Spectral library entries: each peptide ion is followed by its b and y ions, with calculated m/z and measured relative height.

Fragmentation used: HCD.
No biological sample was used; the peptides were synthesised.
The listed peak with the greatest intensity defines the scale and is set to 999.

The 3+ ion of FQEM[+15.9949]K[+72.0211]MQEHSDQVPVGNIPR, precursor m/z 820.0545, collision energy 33
175.119 <66> "y1+",
272.172 <103> "y2+",
276.134 <202> "b2+",
376.724 <108> "y7++",
385.256 <18> "y3+",
405.177 <71> "b3+",
426.259 <7> "y8++",
490.288 <29> "y9++",
499.299 <16> "y4+",
552.212 <23> "b4+",
556.320 <155> "y5+",
655.389 <73> "y6+",
659.847 <32> "y12++",
740.298 <23> "b11++",
752.328 <10> "b5+",
752.441 <999> "y7+",
788.397 <21> "y14++",
804.327 <14> "b12++",
851.510 <82> "y8+",
853.918 <54> "y15++",
883.369 <8> "b6+",
953.976 <57> "y16++",
979.568 <85> "y9+",
1027.493 <38> "y17++",
1092.015 <77> "y18++",
1094.595 <80> "y10+",
1140.470 <16> "b8+",
1181.627 <142> "y11+",
1318.686 <73> "y12+",
1447.729 <31> "y13+",
1479.588 <10> "b11+",
1575.787 <19> "y14+",
1607.646 <14> "b12+",
1706.715 <7> "b13+"

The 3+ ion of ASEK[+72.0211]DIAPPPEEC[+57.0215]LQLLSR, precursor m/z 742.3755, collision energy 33
175.119 <428> "y1+",
262.151 <328> "y2+",
375.235 <366> "y3+",
394.195 <139> "b7++",
442.722 <110> "b8++",
488.235 <256> "b4+",
488.319 <365> "y4+",
603.262 <567> "b5+",
616.378 <613> "y5+",
716.346 <405> "b6+",
729.462 <340> "y6+",
787.383 <999> "b7+",
884.436 <162> "b8+",
1336.627 <476> "b12+"

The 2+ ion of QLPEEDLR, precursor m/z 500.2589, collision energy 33
175.119 <999> "y1+",
242.150 <92> "b2+",
288.203 <676> "y2+",
339.203 <38> "b3+",
379.688 <143> "y6++",
403.230 <61> "y3+",
532.273 <105> "y4+",
661.315 <110> "y5+"

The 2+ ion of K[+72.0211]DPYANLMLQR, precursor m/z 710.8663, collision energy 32
175.119 <255> "y1+",
303.178 <99> "y2+",
316.150 <509> "b2+",
381.177 <2> "b6++",
413.203 <68> "b3+",
416.262 <140> "y3+",
503.239 <7> "b8++",
504.768 <17> "y8++",
547.302 <249> "y4+",
553.295 <417> "y9++",
576.266 <2> "b4+",
610.808 <26> "y10++",
647.304 <51> "b5+",
660.386 <156> "y5+",
774.429 <394> "y6+",
845.466 <531> "y7+",
1005.471 <30> "b8+",
1008.530 <330> "y8+",
1105.582 <999> "y9+",
1220.609 <106> "y10+",
1246.614 <5> "b10+"

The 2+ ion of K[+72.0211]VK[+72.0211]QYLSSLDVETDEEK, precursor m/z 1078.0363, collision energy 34
147.113 <668> "y1+",
300.192 <499> "b2+",
500.308 <572> "b3+",
621.273 <380> "y5+",
750.315 <361> "y6+",
849.384 <385> "y7+",
1078.578 <999> "b8+",
1251.559 <744> "y11+",
1364.643 <678> "y12+",
1527.706 <572> "y13+"

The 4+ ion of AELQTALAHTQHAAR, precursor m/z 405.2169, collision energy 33
175.119 <397> "y1+",
201.087 <505> "b2+",
227.630 <69> "y4++",
246.156 <139> "y2+",
274.144 <31> "y7+++",
291.659 <9> "y5++",
297.823 <14> "y8+++",
314.171 <42> "b3+",
317.193 <263> "y3+",
335.518 <20> "y9+++",
342.183 <77> "y6++",
359.197 <30> "y10+++",
410.712 <533> "y7++",
446.231 <343> "y8++",
454.252 <354> "y4+",
502.773 <231> "y9++",
538.291 <229> "y10++",
543.277 <13> "b5+",
582.311 <388> "y5+",
588.815 <183> "y11++",
652.845 <11> "y12++",
683.358 <999> "y6+",
820.417 <440> "y7+",
891.454 <360> "y8+",
1004.538 <82> "y9+",
1075.576 <63> "y10+"